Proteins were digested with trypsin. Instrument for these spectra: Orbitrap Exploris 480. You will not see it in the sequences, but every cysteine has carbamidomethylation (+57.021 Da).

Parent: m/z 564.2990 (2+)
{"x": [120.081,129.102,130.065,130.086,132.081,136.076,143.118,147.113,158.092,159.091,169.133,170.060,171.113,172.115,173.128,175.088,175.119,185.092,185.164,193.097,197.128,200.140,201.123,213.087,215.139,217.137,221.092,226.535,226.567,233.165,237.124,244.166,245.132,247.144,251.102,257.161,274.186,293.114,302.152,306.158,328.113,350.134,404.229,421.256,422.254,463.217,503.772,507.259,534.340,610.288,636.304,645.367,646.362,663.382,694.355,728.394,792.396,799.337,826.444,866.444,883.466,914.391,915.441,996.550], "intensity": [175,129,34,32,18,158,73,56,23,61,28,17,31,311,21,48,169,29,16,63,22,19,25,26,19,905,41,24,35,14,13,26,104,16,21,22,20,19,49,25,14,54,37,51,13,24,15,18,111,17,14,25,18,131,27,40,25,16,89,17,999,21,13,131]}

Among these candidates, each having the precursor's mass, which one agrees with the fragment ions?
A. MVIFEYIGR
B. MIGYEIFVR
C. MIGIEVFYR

It is B, MIGYEIFVR.

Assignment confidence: 0.99
Ions assigned: 175.119 (y1) | 274.186 (y2) | 421.256 (y3) | 534.340 (y4) | 663.382 (y5) | 826.444 (y6) | 883.466 (y7) | 996.550 (y8) | 245.132 (b2) | 302.152 (b3) | 158.092 (y1-17) | 257.161 (y2-17) | 404.229 (y3-17) | 645.367 (y5-18) | 646.362 (y5-17) | 866.444 (y7-17) | 217.137 (a2) | 143.118 (internal IG-28) | 171.113 (internal IG) | 193.097 (internal GY-28) | 221.092 (internal GY) | 247.144 (internal FV) | 293.114 (internal YE) | 350.134 (internal GYE) | 463.217 (internal IGYE) | 120.081 (F immonium) | 136.076 (Y immonium)